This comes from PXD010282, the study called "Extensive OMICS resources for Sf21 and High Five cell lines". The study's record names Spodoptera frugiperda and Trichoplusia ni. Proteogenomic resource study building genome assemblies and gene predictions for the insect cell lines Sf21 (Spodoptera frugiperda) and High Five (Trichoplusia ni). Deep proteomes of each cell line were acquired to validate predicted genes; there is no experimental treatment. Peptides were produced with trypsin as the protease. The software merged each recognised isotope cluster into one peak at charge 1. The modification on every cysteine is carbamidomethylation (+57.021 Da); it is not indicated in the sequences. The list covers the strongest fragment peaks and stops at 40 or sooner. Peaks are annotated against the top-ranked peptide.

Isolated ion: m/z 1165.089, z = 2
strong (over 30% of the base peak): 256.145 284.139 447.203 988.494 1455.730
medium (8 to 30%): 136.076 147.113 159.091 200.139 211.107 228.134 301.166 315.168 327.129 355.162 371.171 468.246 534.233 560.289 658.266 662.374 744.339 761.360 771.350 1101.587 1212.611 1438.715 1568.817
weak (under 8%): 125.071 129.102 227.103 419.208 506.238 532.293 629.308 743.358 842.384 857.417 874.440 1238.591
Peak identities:
147.113 → y1
662.374 → y6
988.494 → y9
1101.587 → y10
1455.730 → y13
1568.817 → y14
228.134 → b2
315.168 → b3
761.360 → b6
874.440 → b7
129.102 → y1-H2O
1212.611 → y11-NH3
211.107 → b2-NH3
743.358 → b6-H2O
744.339 → b6-NH3
857.417 → b7-NH3
200.139 → a2
227.103 → internal PE
256.145 → internal PW-CO
284.139 → internal PW
327.129 → internal PND
355.162 → internal PEQ
371.171 → internal SPW
447.203 → internal PWY
468.246 → internal LPEQ
534.233 → internal SPWY
560.289 → internal PWYL
658.266 → internal PNDTTE
136.076 → Y immonium
159.091 → W immonium
Rank 1: NLSPWYLPEQLPNDTTELAK (90%)
Mods: none | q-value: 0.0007 | Residues the ladder does not order: N1-L2, P4-Y6, P8-Q10, P12-D14, T15-A19